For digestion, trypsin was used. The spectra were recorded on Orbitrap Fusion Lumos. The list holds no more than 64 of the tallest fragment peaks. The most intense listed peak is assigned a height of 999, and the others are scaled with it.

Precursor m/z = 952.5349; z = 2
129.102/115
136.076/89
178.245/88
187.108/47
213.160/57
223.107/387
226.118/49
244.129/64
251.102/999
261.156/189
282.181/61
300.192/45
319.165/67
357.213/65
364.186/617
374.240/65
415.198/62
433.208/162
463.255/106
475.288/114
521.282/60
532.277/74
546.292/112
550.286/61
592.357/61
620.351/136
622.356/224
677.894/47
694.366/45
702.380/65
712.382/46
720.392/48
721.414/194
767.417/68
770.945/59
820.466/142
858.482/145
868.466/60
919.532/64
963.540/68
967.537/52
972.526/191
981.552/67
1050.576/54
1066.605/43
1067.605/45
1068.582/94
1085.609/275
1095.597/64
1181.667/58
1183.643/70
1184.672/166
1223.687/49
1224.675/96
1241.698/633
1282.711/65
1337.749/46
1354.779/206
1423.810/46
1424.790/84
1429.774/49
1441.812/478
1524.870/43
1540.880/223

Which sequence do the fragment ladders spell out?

In neutral form, the 2+ precursor at m/z 952.5349 has a mass of 1903.055 Da.

y ladder, starting at 19.018 for water plus a proton, read from the C-terminus:
y2 261.156: +242.138 = a gap that could be E + L/I, or K + N
y3 374.240: +113.084 = L/I
y4 475.288: +101.048 = T
y5 622.356: +147.068 = F
y7 858.482: +236.126 = a gap that could be H + V
y8 972.526: +114.044 = N
y9 1085.609: +113.083 = L/I
y10 1184.672: +99.063 = V
y11 1241.698: +57.026 = G
y12 1354.779: +113.081 = L/I
y13 1441.812: +87.033 = S
y14 1540.880: +99.068 = V
MH+ - last y ion: 363.18 = a gap, not read here

b series from the N-terminal end, starting value H+ (1.007):
b2 251.102: +250.095 = a gap that could be S + Y
b3 364.186: +113.084 = L/I
b4 463.255: +99.069 = V
b5 550.286: +87.031 = S
b7 720.392: +170.106 = a gap that could be A + V, or G + L/I
b ion 1183.643: +463.251 = a gap, not read here
b ion 1282.711: +99.068 = V
b ion 1429.774: +147.063 = F

Between the cleavages of b 1183.643 and y 858.482, by the precursor mass: 137.06 = H

The steps fix {250.095}LVSLGVLNHVFTL{242.138}, where a mass stands for residues that they leave open. I and L are not distinguished.

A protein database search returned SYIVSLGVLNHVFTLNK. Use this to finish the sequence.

250.095 = SY (calculated 250.095)
242.138 = NK (calculated 242.138)
Whole peptide: calculated 1903.057 Da, measured 1903.055.

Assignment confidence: very high, 99%
Ion assignments: 129.102 y1-H2O, 136.076 Imm-Y, 187.108 VS internal, 213.160 IV internal, 223.107 a2, 244.129 y2-NH3, 251.102 b2, 261.156 y2, 282.181 IVS-H2O internal, 300.192 IVS internal, 357.213 y3-NH3, 364.186 b3, 374.240 y3, 463.255 b4, 475.288 y4, 532.277 b5-H2O, 550.286 b5, 622.356 y5, 677.894 y12^2+, 702.380 b7-H2O, 720.392 b7, 770.945 y14^2+, 858.482 y7, 972.526 y8, 1067.605 y9-H2O, 1068.582 y9-NH3, 1085.609 y9, 1183.643 b11, 1184.672 y10, 1223.687 y11-H2O, 1224.675 y11-NH3, 1241.698 y11, 1282.711 b12, 1337.749 y12-NH3, 1354.779 y12, 1423.810 y13-H2O, 1424.790 y13-NH3, 1429.774 b13, 1441.812 y13, 1540.880 y14